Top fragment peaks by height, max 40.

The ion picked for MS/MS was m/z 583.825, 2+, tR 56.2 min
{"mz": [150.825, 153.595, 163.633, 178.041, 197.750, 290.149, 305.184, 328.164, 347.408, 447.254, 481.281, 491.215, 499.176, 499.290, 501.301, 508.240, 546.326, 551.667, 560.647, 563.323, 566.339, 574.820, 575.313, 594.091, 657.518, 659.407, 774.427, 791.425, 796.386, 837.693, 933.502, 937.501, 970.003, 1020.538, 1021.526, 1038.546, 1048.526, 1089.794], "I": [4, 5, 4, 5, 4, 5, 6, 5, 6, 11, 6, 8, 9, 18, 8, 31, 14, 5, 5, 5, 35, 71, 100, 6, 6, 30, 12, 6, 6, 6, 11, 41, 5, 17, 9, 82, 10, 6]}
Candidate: KTYDLVAAASK (confidence 0.99)
Bond coverage: 10 of 10; Source protein: Guanylate cyclase soluble subunit beta-1 (GUCY1B1, Q02153); Location: 47-57; Protein's organism: Homo sapiens
Fragment annotation: 305.184: y3, 447.254: y5, 491.215: b4-NH3, 508.240: b4, 546.326: y6, 574.820: precursor-H2O++, 575.313: precursor-NH3++, 659.407: y7, 774.427: y8, 791.425: b7, 933.502: b9, 937.501: y9, 1020.538: b10, 1021.526: y10-NH3, 1038.546: y10

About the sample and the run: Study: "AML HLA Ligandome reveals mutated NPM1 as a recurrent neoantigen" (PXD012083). The sample material stems from Homo sapiens. Sample conditions: material: peripheral blood mononuclear cells; clinical group: acute myeloid leukemia; extract: HLA-bound peptides (immunoprecipitation). These are peptides measured without any protease digest. Fragmentation type: CID.